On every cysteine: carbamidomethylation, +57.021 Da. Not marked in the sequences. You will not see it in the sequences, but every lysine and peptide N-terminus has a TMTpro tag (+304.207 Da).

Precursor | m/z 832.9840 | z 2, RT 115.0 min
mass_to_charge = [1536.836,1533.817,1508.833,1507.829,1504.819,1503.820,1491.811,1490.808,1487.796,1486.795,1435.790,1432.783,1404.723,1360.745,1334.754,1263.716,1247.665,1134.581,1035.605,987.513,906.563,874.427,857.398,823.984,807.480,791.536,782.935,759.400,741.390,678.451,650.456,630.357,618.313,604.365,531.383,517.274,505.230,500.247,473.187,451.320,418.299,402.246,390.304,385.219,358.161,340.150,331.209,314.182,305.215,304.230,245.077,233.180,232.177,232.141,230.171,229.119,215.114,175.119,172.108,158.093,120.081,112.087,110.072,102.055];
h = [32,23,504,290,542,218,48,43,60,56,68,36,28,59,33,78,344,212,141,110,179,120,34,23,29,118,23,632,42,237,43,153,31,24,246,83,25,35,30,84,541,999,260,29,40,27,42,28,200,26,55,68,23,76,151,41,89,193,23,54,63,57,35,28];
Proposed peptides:
  ILFIDEIDAVGR - near certain, 99%
Calculated mass: 1663.9470 Da
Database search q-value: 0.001
Taxon: Homo sapiens
Precursor neutral mass: 1663.953 Da
Marked peaks: 175.12 y1, 232.14 y2, 331.21 y3, 402.25 y4, 517.27 y5, 630.36 y6, 759.40 y7, 874.43 y8, 987.51 y9, 1134.58 y10, 1247.67 y11, 418.30 b1, 531.38 b2, 678.45 b3, 791.54 b4, 906.56 b5, 1035.61 b6, 1263.72 b8, 1334.75 b9, 158.09 y1-17, 215.11 y2-17, 314.18 y3-17, 385.22 y4-17, 500.25 y5-17, 741.39 y7-18, 857.40 y8-17, 390.30 a1, 650.46 a3, 823.98 parent-18^2+, 229.12 int(ID), 245.08 int(DE), 340.15 int(IDE-18), 358.16 int(IDE), 473.19 int(DEID), 505.23 int(FIDE), 102.06 immonium E, 112.09 immonium R-17, 120.08 immonium F, 305.22 cleaved tag

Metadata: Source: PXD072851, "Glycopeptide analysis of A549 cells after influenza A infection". Conditions of this sample: organism: Homo sapiens; influenza A virus; strain: A549; material: cells; fraction: F13. The peptides result from digestion with trypsin. The fragments were produced by HCD.